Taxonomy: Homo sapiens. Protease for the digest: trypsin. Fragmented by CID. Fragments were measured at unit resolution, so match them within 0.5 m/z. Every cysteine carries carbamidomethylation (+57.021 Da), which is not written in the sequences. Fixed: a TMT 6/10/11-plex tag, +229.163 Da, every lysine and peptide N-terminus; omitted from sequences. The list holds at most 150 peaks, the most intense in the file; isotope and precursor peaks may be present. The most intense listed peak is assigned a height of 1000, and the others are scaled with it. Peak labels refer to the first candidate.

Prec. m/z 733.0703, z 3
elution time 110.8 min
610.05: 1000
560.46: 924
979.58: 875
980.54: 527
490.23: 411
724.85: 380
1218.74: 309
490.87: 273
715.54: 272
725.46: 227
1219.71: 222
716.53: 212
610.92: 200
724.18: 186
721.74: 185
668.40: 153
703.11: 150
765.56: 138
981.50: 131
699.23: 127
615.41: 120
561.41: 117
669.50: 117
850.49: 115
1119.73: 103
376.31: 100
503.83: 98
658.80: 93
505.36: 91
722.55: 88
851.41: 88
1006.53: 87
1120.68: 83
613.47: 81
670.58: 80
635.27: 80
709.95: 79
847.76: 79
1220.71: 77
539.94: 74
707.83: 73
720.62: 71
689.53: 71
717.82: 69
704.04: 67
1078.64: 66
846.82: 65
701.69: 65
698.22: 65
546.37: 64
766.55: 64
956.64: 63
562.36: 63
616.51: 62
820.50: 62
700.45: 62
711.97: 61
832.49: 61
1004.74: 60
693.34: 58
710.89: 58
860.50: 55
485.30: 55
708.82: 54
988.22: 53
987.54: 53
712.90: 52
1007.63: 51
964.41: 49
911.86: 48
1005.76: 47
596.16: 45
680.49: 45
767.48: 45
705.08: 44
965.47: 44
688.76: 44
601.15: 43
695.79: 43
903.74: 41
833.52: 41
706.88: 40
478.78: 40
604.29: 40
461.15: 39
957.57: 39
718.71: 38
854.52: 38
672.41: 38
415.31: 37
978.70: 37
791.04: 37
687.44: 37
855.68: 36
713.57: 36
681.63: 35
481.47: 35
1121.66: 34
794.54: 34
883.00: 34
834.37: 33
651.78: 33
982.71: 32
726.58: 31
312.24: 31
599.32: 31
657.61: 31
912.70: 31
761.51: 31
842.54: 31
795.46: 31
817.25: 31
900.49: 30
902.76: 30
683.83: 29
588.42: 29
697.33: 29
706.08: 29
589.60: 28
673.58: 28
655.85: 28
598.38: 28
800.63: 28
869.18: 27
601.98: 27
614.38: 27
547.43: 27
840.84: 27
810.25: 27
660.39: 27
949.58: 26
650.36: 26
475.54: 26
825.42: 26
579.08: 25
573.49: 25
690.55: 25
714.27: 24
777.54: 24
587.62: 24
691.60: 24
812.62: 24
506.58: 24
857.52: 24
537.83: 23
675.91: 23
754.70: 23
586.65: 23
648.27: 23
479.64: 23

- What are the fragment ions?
  376.31 [y1], 505.36 [y2], 668.40 [y3], 979.58 [y6], 490.23 [y6 2+], 1078.64 [y7], 588.42 [b3], 689.53 [b4], 949.58 [b6], 1006.53 [b7], 503.83 [b7 2+], 1119.73 [b8], 1218.74 [b9], 610.05 [b9 2+], 658.80 [b10 2+], 765.56 [b12 2+], 560.46 [b8 2+ or a3], 690.55 [b4 isotope], 980.54 [y6 isotope], 1007.63 [b7 isotope], 1120.68 [b8 isotope], 1219.71 [b9 isotope]

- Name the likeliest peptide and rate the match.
  MVQTPYGIVPDVYEK - 0.99

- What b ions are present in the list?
  b3, b4, b6, b7, b8, b9, b10 and b12.

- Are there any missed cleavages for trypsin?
  None present.